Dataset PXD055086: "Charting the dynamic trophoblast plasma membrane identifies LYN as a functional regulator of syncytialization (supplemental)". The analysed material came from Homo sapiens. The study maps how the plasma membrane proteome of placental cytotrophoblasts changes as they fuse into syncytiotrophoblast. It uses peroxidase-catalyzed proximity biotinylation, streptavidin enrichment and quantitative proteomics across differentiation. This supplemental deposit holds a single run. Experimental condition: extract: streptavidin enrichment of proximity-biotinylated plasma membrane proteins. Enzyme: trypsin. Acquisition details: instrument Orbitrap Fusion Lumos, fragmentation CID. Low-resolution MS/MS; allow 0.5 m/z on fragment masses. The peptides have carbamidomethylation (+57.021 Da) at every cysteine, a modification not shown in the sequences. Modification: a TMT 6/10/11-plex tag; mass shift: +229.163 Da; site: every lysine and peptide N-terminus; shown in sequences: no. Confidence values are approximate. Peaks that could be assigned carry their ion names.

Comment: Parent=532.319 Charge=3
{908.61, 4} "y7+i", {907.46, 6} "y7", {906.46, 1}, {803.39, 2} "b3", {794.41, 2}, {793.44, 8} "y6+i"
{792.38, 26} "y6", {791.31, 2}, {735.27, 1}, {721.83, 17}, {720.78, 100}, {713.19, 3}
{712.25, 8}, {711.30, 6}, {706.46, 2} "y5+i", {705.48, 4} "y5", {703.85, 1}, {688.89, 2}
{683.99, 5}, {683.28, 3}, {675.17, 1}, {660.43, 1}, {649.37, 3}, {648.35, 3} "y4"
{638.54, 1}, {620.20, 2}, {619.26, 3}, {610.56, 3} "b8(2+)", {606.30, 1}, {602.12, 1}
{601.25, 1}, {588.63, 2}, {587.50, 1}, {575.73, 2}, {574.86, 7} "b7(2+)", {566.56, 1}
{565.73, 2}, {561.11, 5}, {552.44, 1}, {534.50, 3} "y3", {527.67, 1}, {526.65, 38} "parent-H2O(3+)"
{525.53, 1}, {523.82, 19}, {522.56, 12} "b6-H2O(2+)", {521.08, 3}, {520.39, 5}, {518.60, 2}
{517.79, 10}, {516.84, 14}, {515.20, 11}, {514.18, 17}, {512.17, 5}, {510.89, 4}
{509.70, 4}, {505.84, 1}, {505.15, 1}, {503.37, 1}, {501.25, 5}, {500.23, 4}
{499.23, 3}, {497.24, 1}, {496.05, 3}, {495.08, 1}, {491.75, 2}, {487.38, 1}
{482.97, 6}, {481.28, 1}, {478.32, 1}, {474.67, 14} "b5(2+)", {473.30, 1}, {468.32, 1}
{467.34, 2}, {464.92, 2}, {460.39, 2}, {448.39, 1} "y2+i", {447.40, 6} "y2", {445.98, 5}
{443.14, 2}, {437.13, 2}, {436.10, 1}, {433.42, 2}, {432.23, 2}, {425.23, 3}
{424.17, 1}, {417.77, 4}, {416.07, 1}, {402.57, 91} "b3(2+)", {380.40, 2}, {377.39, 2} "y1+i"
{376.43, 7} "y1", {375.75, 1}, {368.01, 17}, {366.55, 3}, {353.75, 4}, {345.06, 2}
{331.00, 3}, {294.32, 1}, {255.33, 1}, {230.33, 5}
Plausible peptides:
1. KTDSGNSAK (prob. 0.99)
Calculated mass: 1593.9295 Da | Explained intensity: 39% | Bond coverage: 7 of 8 | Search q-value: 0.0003 | Precursor neutral mass: 1593.935 Da